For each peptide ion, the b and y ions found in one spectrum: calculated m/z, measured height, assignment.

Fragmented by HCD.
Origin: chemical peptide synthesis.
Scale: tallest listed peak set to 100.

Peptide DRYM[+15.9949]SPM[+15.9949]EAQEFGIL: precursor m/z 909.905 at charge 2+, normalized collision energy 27
132.102	6	y1
245.186	25	y2
272.135	12	b2
302.207	7	y3
435.199	7	b3
449.276	17	y4
457.181	3	b7²⁺
521.702	27	b8²⁺
557.221	35	b9²⁺
578.318	5	y5
582.234	35	b4
621.250	34	b10²⁺
669.266	41	b5
685.771	100	b11²⁺
706.377	6	y6
759.305	23	b12²⁺
787.816	79	b13²⁺
844.358	12	b14²⁺
913.354	20	b7
1042.397	28	b8
1113.434	42	b9
1150.545	5	y10
1241.493	23	b10
1370.535	17	b11
1517.604	4	b12
1574.625	5	b13

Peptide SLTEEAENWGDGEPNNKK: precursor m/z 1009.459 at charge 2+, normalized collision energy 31
147.113	10	y1
201.123	24	b2
275.208	10	y2
302.171	11	b3
389.251	11	y3
600.346	100	y5
786.410	46	y7
901.437	14	y8
958.459	54	y9
1144.538	28	y10
1258.581	23	y11
1387.624	18	y12
1458.661	14	y13

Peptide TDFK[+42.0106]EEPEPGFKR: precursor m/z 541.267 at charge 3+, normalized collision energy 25
175.119	3	y1
217.082	25	b2
302.682	64	y5²⁺
364.150	7	b3
396.674	1	b6²⁺
415.730	38	y7²⁺
445.201	4	b7²⁺
480.251	12	y8²⁺
507.304	6	y4
534.256	13	b4
544.772	50	y9²⁺
604.357	55	y5
629.825	64	y10²⁺
663.298	9	b5
703.359	100	y11²⁺
733.399	1	y6
760.873	24	y12²⁺
792.341	20	b6
830.452	17	y7
959.495	3	y8
1018.436	6	b8
1088.537	3	y9

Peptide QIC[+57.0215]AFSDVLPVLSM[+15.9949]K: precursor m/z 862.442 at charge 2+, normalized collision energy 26
147.113	3	y1
242.150	23	b2
294.148	10	y2
381.180	34	y3
402.181	17	b3
473.218	14	b4
494.264	24	y4
593.333	2	y5
620.286	10	b5
690.385	100	y6
707.318	3	b6
741.870	9	y13²⁺
803.470	36	y7
822.345	4	b7
902.538	15	y8
921.413	11	b8
1017.565	26	y9
1034.498	11	b9
1104.597	71	y10
1230.619	2	b11
1251.665	44	y11
1322.702	23	y12
1343.703	2	b12
1482.733	36	y13

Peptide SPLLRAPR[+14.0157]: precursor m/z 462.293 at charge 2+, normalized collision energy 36
185.092	98	b2
189.135	100	y1
257.166	11	y4²⁺
284.184	2	b5²⁺
286.187	40	y2
298.176	66	b3
313.708	21	y5²⁺
319.703	2	b6²⁺
357.224	66	y3
370.250	12	y6²⁺
411.260	10	b4
418.777	60	y7²⁺
513.326	8	y4
567.361	33	b5
626.410	13	y5
638.398	17	b6
735.451	10	b7
739.494	7	y6

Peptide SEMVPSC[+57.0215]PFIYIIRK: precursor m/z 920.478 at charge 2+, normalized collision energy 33
147.113	4	y1
217.082	65	b2
303.214	2	y2
348.122	62	b3
416.298	2	y3
447.191	7	b4
529.382	4	y4
605.344	8	y9²⁺
648.860	1	y10²⁺
692.445	12	y5
697.387	30	y11²⁺
746.921	2	y12²⁺
805.529	4	y6
1049.651	36	y8
1209.681	5	y9
1296.713	9	y10
1393.766	100	y11
1492.834	2	y12

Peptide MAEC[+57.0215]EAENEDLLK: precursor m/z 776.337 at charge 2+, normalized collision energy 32
147.113	34	y1
203.085	100	b2
260.197	29	y2
332.127	53	b3
373.281	23	y3
488.308	26	y4
492.158	12	b4
610.777	13	y10²⁺
617.350	15	y5
621.201	5	b5
692.238	4	b6
731.393	43	y6
821.280	2	b7
860.436	43	y7
931.473	74	y8
1060.516	42	y9
1179.393	2	b10
1220.546	42	y10
1349.589	18	y11
1420.626	10	y12

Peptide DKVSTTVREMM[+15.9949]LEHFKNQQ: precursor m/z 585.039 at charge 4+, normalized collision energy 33
147.076	100	y1
244.129	55	b2
275.135	6	y2
343.198	30	b3
389.178	4	y3
401.204	21	y6²⁺
430.230	3	b4
432.209	2	b11³⁺
465.725	2	y7²⁺
508.772	6	b9²⁺
517.273	15	y4
522.267	4	y8²⁺
531.277	3	b5
558.604	4	b14³⁺
574.292	6	b10²⁺
607.627	4	b15³⁺
632.325	5	b6
647.810	8	b11²⁺
650.326	7	b16³⁺
664.341	22	y5
665.652	47	y16³⁺
688.340	4	b17³⁺
698.675	43	y17³⁺
704.352	5	b12²⁺
801.400	17	y6
853.411	6	y13²⁺
903.935	3	y14²⁺
910.937	4	b15²⁺
974.985	5	b16²⁺
997.975	4	y16²⁺

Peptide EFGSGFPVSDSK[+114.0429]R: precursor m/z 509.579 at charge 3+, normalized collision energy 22
175.119	1	y1
252.648	2	y3²⁺
277.118	4	b2
310.162	2	y4²⁺
353.678	13	y5²⁺
417.257	1	y2
451.738	100	y7²⁺
478.193	1	b5
504.289	6	y3
525.272	14	y8²⁺
553.783	29	y9²⁺
597.299	13	y10²⁺
619.316	10	y4
625.262	14	b6
625.810	43	y11²⁺
699.344	2	y12²⁺
706.348	51	y5
722.314	4	b7
805.416	7	y6
821.383	2	b8
902.469	18	y7

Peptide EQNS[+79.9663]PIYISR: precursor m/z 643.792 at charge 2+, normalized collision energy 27
175.119	10	y1
258.108	17	b2
262.151	57	y2
372.151	2	b3
374.721	5	y6²⁺
375.235	52	y3
515.242	4	y8²⁺
538.298	100	y4
579.271	3	y9²⁺
651.382	12	y5
748.435	69	y6
749.287	2	b6
915.434	11	y7
1029.476	20	y8

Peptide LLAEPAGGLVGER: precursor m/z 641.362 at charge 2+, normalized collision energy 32
175.119	3	y1
227.175	30	b2
298.213	18	b3
361.183	5	y3
427.255	5	b4
428.238	25	y9²⁺
460.251	4	y4
573.336	1	y5
630.357	3	y6
687.378	10	y7
758.416	8	y8
855.468	100	y9
984.511	10	y10
1055.548	29	y11
1168.632	1	y12

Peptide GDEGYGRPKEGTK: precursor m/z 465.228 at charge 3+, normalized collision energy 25
147.113	2	y1
173.056	31	b2
302.098	5	b3
305.182	2	y3
330.190	2	y6²⁺
359.120	1	b4
434.225	3	y4
436.751	22	y8²⁺
518.283	19	y9²⁺
546.793	100	y10²⁺
611.315	84	y11²⁺
624.286	2	b12²⁺
659.372	3	y6
668.828	2	y12²⁺
735.306	2	b7

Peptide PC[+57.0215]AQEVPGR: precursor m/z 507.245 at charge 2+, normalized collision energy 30
175.119	16	y1
258.091	49	b2
329.128	17	b3
329.193	60	y3
428.262	19	y4
457.186	10	b4
458.719	13	y8²⁺
557.304	28	y5
586.229	10	b5
685.363	35	y6
756.400	100	y7
916.431	61	y8